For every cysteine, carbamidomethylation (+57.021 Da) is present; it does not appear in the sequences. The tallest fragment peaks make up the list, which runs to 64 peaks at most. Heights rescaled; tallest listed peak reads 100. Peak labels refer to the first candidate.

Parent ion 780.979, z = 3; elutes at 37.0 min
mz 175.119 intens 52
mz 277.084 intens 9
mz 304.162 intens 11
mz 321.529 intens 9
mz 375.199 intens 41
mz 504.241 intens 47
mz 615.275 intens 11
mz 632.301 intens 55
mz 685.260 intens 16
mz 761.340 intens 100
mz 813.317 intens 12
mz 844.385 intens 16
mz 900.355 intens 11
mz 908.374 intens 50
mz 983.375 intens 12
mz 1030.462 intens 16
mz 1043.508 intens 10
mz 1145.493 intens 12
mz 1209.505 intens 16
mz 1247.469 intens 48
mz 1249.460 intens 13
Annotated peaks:
  175.119 y1
  277.084 internal M(+15.99)E
  304.162 y2
  375.199 y3
  504.241 y4
  615.275 y5-NH3
  632.301 y5
  685.260 b6
  761.340 y6
  813.317 b8
  844.385 y7-CH4SO
  900.355 b9
  908.374 y7
  1030.462 y8-CH4SO
  1145.493 y9-CH4SO
  1247.469 b12
Candidates:
1. MGETHEGASTMDWM(+15.99)EQEAER | firm, 99%
Modifications: oxidation on M14 | Theoretical neutral mass: 2339.9093 Da | Intensity explained: 89% | Cleavages seen: 11 of 19 | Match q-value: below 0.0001 | Protein match: Elongation factor G (fusA, A1B023) | Organism: Paracoccus denitrificans | Order not fixed by the main ion series: M1-E6, G7-A8, T10-D12

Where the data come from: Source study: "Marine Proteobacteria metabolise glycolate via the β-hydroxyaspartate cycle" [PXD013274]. Source species: Paracoccus denitrificans PD1222. Sample details: strain: PD1222; material: cells; time: mid-exponential phase; extract: SDS lysate, tryptic peptides (SP3). The digest was prepared with trypsin. Data were collected on Q Exactive.